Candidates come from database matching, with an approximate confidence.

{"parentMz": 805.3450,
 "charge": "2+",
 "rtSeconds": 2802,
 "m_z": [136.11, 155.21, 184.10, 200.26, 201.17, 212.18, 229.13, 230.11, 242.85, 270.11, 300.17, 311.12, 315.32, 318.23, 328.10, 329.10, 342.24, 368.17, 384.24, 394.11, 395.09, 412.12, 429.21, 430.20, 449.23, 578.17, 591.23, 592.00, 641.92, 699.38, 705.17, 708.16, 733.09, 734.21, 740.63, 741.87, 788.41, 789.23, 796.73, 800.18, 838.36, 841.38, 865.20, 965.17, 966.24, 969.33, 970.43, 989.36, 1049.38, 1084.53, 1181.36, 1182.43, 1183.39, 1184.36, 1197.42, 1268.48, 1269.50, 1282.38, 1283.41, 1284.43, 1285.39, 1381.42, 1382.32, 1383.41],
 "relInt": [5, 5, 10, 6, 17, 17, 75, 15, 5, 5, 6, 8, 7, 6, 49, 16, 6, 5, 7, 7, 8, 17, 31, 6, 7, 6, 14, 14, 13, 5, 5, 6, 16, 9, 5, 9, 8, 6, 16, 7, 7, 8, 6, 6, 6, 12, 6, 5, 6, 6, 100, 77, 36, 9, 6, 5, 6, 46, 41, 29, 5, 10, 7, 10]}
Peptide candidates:
1) NNVTPDMMEEMYK[+8.0142] - 99%
Modifications: a heavy SILAC label on K13
Error: +2.5 ppm
Intensity explained: 63%
Backbone bonds with an ion: 10 of 12
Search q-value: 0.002
Matched peaks: y1 at 155.21 | y2 at 318.23 | y3 at 449.23 | y4 at 578.17 | y6 at 838.36 | y7 at 969.33 | y8 at 1084.53 | y9 at 1181.36 | y9++ at 591.23 | y10 at 1282.38 | y10++ at 641.92 | y11 at 1381.42 | b2 at 229.13 | b3 at 328.10 | b4 at 429.21 | b2-NH3 at 212.18 | b3-NH3 at 311.12 | b4-NH3 at 412.12 | a2 at 201.17 | Imm-Y at 136.11 | b4 isotope at 430.20 | y7 isotope at 970.43 | y9 isotope at 1182.43 | y10 isotope at 1283.41 | y11 isotope at 1382.32

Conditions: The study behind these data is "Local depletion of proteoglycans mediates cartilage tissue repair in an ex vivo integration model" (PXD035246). Sample species: Sus scrofa domesticus. Porcine articular cartilage explants were injured (cut) or left uninjured and cultured to study how damaged cartilage surfaces integrate. Newly synthesized proteins were labelled by pulsed SILAC (heavy arginine and lysine for 7 days after a light pre-culture) and the integration tissue was analysed by proteomics. Explants homogenized in Tris with inhibitors, reduced with DTT, alkylated with iodoacetamide, GuHCl resuspension, trypsin digestion, C18 SPE; nanoLC on 50 cm EASY-Spray C18, 60 min gradient, Orbitrap Fusion Lumos DDA with CID ion-trap MS2. Sample conditions: material: articular cartilage explant; medium: SILAC DMEM with 10% dialyzed FBS, heavy arginine and lysine. For digestion, trypsin was used. The measurements used Orbitrap Fusion Lumos as the mass spectrometer and HCD for fragmentation. Fragment masses are of low resolution, good to about 0.5 m/z.